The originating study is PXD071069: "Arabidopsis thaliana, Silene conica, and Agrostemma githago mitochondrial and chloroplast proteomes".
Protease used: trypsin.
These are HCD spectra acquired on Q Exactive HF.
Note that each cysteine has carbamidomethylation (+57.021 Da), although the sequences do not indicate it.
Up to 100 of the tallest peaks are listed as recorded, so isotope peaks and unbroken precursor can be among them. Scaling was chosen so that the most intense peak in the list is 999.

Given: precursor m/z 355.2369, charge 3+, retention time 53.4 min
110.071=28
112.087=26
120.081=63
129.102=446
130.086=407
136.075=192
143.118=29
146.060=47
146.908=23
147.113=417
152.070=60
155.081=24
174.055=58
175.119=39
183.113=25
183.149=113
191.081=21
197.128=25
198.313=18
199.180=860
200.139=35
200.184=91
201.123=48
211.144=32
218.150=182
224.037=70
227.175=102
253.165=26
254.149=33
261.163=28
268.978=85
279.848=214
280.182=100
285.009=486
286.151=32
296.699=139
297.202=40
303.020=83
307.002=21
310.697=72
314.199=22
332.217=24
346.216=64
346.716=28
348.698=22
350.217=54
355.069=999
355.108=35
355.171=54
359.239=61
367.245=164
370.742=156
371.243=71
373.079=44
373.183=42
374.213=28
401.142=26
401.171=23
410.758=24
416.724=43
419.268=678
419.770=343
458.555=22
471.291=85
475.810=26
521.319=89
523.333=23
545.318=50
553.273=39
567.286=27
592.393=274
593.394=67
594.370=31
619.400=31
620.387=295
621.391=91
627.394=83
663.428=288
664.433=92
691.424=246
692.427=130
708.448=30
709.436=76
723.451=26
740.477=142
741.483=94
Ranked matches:
#1 LLPLRPGVAK (very strong)
Matched intensity: 54%
Cleavages seen: 7 of 9
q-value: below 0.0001
Order not shown by the fragments: P6-V8
Identified fragments: imm. R-NH3 (112.087), y1-H2O (129.102), y1-NH3 (130.086), y1 (147.113), internal PG (155.081), internal LP-CO (183.149), a2 (199.180), y2-H2O (200.139), a2 M+1 (200.184), y2-NH3 (201.123), internal LP (211.144), y2 (218.150), b2 (227.175), internal PGV (254.149), y8(3+) (279.848), y8(3+) M+1 (280.182), y6(2+) (314.199), internal PLR (367.245), y7(2+) (370.742), y7(2+) M+1 (371.243), y8-NH3(2+) (410.758), y8(2+) (419.268), y8(2+) M+1 (419.770), y5 (471.291), y9(2+) (475.810), internal PLRPG (521.319), internal PLRPGV (620.387), internal PLRPGV M+1 (621.391), y6 (627.394), y7-NH3 (723.451), y7 (740.477), y7 M+1 (741.483)